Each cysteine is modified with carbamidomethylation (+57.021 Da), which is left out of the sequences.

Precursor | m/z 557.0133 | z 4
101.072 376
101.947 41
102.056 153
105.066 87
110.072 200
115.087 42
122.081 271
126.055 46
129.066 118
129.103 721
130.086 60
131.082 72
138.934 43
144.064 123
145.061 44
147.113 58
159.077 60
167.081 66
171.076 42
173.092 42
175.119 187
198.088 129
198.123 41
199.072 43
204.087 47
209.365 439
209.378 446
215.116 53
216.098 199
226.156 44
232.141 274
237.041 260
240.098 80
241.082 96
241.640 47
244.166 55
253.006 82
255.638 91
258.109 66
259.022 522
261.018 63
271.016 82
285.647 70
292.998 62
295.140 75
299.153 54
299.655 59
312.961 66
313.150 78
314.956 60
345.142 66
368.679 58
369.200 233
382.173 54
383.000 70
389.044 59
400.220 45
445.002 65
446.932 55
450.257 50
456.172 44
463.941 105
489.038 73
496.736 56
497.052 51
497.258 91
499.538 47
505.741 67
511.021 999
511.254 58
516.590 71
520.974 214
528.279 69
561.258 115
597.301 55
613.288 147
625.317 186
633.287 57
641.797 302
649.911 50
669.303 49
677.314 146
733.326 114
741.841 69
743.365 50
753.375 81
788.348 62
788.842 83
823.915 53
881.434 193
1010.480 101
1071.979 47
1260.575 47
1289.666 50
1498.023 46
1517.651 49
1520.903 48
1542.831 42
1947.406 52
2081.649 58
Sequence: KSPSQSQEAGSQEQQQQHGR 99%
Mods: none; Formula: C87H141N33O36; Theoretical neutral mass: 2224.0217 Da; Bond coverage: 14 of 19; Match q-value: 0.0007; Protein: Uncharacterized protein (BOX15_Mlig016710g1, A0A267DQ68); Species: Macrostomum lignano; Precursor neutral mass: 2224.024 Da; Residues the ladder does not order: K1-S4, S6-Q7, S11-Q12
Marked peaks:
- 101.072: imm. Q
- 102.056: imm. E
- 110.072: imm. H
- 175.119: y1
- 198.088: int. AGS-H2O
- 198.123: b2-H2O
- 215.116: y2-NH3
- 216.098: int. AGS
- 232.141: y2
- 240.098: int. EAG-H2O
- 255.638: b5-H2O++
- 258.109: int. EAG
- 295.140: int. PSQ-H2O
- 299.153: b6-H2O++
- 313.150: int. PSQ
- 345.142: int. SQE
- 368.679: y6-NH3++
- 369.200: y3
- 400.220: b4
- 496.736: y8-H2O++
- 497.258: y4
- 505.741: y8++
- 511.254: b5-NH3
- 528.279: b5
- 561.258: y9-NH3++
- 597.301: b6-H2O
- 613.288: y10++
- 625.317: y5
- 633.287: y11-NH3++
- 641.797: y11++
- 677.314: y12++
- 733.326: y13-NH3++
- 741.841: y13++
- 743.365: b7
- 753.375: y6
- 881.434: y7
- 1010.480: y8

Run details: Organism(s): Macrostomum lignano. Sample conditions: strain: DV1. Proteins were subjected to digestion with trypsin. The mass spectrometer used was Q Exactive, with HCD as the fragmentation method.